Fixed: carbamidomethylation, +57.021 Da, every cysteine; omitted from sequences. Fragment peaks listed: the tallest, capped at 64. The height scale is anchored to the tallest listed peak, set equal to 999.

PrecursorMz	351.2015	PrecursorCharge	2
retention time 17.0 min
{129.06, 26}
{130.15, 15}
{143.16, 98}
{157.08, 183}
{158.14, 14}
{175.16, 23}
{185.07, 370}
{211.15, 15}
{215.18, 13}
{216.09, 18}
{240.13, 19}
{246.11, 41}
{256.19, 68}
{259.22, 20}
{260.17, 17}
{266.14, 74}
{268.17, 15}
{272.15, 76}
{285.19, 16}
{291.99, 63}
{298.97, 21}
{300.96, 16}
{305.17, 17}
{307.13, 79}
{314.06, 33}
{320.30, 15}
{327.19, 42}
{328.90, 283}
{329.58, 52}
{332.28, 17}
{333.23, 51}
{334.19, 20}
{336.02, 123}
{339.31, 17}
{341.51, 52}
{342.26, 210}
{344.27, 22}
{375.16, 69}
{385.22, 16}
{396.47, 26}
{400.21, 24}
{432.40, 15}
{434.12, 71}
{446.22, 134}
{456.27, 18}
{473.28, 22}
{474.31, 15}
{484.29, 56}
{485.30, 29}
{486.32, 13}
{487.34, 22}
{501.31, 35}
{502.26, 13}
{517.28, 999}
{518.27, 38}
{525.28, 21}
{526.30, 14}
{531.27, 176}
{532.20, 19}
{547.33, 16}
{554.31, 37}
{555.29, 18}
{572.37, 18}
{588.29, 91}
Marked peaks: 175.16 (y1 +R), 246.11 (y2 +A), 375.16 (y3 +E), 446.22 (y4 +A), 517.28 (y5 +A), 588.29 (y6 +A), 185.07 (b2 +LA), 256.19 (b3 +A), 327.19 (b4 +A), 157.08 (a2 or y1-H2O), 342.26 (precursor-H2O²⁺), 518.27 (y5+i)
What it could be:
1. LAAAEAR [0.98]
Calculated monoisotopic mass: 700.3868 Da
Precursor error: +2.4 ppm
Bonds covered: 6 of 6

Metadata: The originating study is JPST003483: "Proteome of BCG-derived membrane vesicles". The biological source of the sample is Mycobacterium tuberculosis variant bovis BCG. The proteomes of membrane vesicles (extracellular vesicles) from Mycobacterium bovis BCG were compared between two culture conditions: static culture in Sauton's medium, used for vaccine production, and planktonic culture in Mueller-Hinton II broth. Two samples came from each condition. Experimental condition: strain: BCG; material: membrane vesicles; extract: SDS-PAGE in-gel tryptic digest. Enzyme used for proteolysis: trypsin. Note that the instrument was LTQ Orbitrap Velos Pro. Fragment masses are of low resolution, good to about 0.5 m/z.